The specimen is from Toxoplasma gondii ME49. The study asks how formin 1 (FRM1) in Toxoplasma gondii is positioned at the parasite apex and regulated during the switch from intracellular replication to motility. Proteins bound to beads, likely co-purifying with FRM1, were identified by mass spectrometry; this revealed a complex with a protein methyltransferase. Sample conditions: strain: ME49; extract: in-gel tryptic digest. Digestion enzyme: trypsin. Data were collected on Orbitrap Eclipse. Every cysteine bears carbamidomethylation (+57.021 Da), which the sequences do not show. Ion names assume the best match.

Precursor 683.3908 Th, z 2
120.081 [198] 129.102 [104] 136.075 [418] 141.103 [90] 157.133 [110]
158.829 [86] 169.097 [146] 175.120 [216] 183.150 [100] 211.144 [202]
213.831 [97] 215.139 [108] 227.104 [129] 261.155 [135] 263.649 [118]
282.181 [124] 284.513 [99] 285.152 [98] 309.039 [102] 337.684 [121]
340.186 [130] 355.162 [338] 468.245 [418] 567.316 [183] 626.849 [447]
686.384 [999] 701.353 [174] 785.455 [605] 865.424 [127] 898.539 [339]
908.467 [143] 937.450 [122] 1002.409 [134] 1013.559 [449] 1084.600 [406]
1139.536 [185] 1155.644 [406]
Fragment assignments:
175.120: y_1+ +R
686.384: y_6+
785.455: y_7+ +V
898.539: y_8+ +I
1013.559: y_9+ +D
1084.600: y_10+ +A
1155.644: y_11+ +A
626.849: y_12++ +P
211.144: b_2+ +IP
282.181: b_3+ +A
468.245: b_5+ +AD
183.150: a_2+
141.103: int(PA-CO)
169.097: int(PA)
355.162: int(PAAD)
567.316: int(PAADIV)
Sequence: IPAADIVPSDIVR (prob. 99%)
Elemental formula: C61H104N16O19
Mass error: +0.5 ppm
Bonds covered: 8 of 12
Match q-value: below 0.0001
Protein match: Haloacid dehalogenase family hydrolase domain-containing protein (TGME49_236860, S8EZJ7)
Organism: Toxoplasma gondii